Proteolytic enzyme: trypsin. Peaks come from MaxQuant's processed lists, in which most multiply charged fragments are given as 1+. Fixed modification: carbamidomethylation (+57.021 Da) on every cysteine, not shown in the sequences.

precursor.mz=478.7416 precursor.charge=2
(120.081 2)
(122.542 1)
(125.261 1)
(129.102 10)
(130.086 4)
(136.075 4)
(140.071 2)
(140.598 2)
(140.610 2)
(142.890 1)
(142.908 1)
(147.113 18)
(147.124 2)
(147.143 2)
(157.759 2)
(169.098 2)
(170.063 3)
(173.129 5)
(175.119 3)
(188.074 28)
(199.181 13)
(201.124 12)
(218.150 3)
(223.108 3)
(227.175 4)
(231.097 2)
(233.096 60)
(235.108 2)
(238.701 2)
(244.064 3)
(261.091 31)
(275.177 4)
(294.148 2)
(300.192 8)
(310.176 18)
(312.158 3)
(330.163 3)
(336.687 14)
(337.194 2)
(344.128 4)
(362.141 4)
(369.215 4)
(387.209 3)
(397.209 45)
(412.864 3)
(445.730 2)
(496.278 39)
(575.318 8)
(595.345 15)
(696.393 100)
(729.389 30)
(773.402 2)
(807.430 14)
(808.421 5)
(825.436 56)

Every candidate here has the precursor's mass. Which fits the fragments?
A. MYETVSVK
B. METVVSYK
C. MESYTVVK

B, which is METVVSYK.

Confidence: almost certain, 99%
Peaks accounted for:
y1-H2O: 129.102
y1-NH3: 130.086
immonium Y: 136.075
y1: 147.113
internal-TV-CO: 173.129
internal-TV: 201.124
internal-ET: 231.097
a2: 233.096
b2: 261.091
internal-TVV: 300.192
y2: 310.176
b3-H2O: 344.128
b3: 362.141
y3: 397.209
y4: 496.278
y5: 595.345
y6: 696.393
y7-H2O: 807.430
y7: 825.436